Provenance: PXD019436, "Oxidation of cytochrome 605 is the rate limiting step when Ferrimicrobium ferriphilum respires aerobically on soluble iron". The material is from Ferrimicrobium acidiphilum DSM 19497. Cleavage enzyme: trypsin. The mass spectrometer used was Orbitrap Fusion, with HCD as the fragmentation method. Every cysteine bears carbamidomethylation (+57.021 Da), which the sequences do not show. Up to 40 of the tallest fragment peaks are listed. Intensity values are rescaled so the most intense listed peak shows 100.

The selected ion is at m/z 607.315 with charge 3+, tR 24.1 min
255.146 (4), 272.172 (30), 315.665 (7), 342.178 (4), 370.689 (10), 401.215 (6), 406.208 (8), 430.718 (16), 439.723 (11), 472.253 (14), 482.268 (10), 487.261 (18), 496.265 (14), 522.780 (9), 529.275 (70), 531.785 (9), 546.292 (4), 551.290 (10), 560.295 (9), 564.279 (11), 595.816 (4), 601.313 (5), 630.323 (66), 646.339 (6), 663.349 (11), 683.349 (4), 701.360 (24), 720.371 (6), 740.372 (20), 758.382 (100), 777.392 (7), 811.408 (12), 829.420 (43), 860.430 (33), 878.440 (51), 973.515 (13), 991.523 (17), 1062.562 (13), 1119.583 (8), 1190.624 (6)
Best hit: TPEHVVGGTLAGATGAEPR (99%)
Share of listed intensity explained: 96%
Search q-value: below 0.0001
From protein: D-3-phosphoglycerate dehydrogenase (serA, A0A0D8FW32)
Observed mass: 1818.923 Da
Explained peaks: 255.146 [y2-NH3], 272.172 [y2], 315.665 [y6²⁺], 342.178 [y7-H2O²⁺], 370.689 [y8-H2O²⁺], 401.215 [y3], 406.208 [y9-H2O²⁺], 430.718 [b9-H2O²⁺], 439.723 [b9²⁺], 472.253 [y4], 487.261 [b10-H2O²⁺], 496.265 [b10²⁺], 522.780 [b11-H2O²⁺], 529.275 [y5], 531.785 [b11²⁺], 551.290 [b12-H2O²⁺], 560.295 [b12²⁺], 564.279 [b5], 595.816 [b13²⁺], 601.313 [precursor-H2O³⁺], 630.323 [y6], 646.339 [b14²⁺], 663.349 [b6], 683.349 [y7-H2O], 701.360 [y7], 720.371 [b7], 740.372 [y8-H2O], 758.382 [y8], 777.392 [b8], 829.420 [y9], 860.430 [b9-H2O], 878.440 [b9], 973.515 [b10-H2O], 991.523 [b10], 1062.562 [b11], 1119.583 [b12], 1190.624 [b13]